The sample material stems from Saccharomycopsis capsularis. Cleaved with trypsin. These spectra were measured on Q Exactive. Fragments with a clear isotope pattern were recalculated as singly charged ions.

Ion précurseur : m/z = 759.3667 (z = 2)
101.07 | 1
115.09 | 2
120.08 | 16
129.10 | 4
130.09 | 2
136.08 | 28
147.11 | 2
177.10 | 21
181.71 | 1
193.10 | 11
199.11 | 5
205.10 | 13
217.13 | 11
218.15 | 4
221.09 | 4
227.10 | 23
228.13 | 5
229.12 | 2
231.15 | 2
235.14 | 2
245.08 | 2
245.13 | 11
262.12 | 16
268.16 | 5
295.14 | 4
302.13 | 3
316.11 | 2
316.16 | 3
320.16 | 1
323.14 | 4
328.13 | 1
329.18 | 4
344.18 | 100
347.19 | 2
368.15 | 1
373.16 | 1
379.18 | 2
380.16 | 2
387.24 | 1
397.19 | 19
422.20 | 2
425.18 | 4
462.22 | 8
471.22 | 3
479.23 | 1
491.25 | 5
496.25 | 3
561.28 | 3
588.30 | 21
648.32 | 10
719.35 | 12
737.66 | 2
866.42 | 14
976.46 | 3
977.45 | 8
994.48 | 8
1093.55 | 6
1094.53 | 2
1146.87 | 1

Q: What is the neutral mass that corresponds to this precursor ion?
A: 1516.719 Da [(m/z − 1.00728) × 2].

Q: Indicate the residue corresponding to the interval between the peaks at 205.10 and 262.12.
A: A difference of 57.02 is observed; it matches glycine (G), residue mass 57.02.

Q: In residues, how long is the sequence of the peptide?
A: The peptide has 14 residues.

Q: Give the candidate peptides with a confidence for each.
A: GFGYVQFGSIDEAK
Estimated probability: 0.99
Competing matches: none found

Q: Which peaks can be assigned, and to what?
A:
- imm Y, 136.08
- a2, 177.10
- a4, 397.19
- imm F, 120.08
- b3, 262.12
- y8, 866.42
- b2, 205.10
- y7, 719.35
- y12-H2O^2, 648.32
- y9-NH3, 977.45
- y9, 994.48
- y4, 462.22
- y10, 1093.55
- y1-H2O, 129.10
- y3-H2O, 329.18
- b4, 425.18
- y2, 218.15
- y1, 147.11
- int. DEA, 316.11
- y3, 347.19
- y1-NH3, 130.09
- imm Q, 101.07
- int. GYV, 320.16

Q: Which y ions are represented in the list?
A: y1, y2, y3, y4, y7, y8, y9 and y10.

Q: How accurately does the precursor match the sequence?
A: Theoretical m/z = 759.3672, thus error = -0.6 ppm.

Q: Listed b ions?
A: b2, b3 and b4.